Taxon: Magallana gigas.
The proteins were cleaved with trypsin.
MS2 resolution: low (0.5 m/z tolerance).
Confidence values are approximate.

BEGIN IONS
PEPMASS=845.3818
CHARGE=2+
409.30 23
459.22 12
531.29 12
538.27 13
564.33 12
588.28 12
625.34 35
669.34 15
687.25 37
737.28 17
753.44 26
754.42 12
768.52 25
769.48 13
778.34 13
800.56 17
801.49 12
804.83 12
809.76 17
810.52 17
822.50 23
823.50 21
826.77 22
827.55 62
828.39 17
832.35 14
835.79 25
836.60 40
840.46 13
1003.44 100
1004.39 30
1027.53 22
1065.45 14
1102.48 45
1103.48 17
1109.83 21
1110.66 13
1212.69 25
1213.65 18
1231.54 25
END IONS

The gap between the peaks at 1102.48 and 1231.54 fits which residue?
The residue matching the gap of 129.06 is glutamate (E), residue mass 129.04.

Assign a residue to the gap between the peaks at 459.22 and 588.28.
The two peaks differ by 129.06; this matches glutamate (E), residue mass 129.04.

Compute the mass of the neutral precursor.
Mass (neutral) 1688.749 Da, computed as (m/z − 1.00728) × 2.

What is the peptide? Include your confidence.
TDELEVYSQSESFR
Conf.: 99%

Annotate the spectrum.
[(409.30, "y3"), (459.22, "b4"), (538.27, "y4"), (588.28, "b5"), (625.34, "y5"), (669.34, "b6-H2O"), (687.25, "b6"), (737.28, "y12++"), (753.44, "y6"), (754.42, "y6 M+1"), (832.35, "b7-H2O"), (836.60, "precursor-H2O++"), (840.46, "y7"), (1003.44, "y8"), (1004.39, "y8 M+1"), (1065.45, "b9"), (1102.48, "y9"), (1103.48, "y9 M+1"), (1231.54, "y10")]

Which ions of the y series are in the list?
y3, y4, y5, y6, y7, y8, y9, y10 and y12.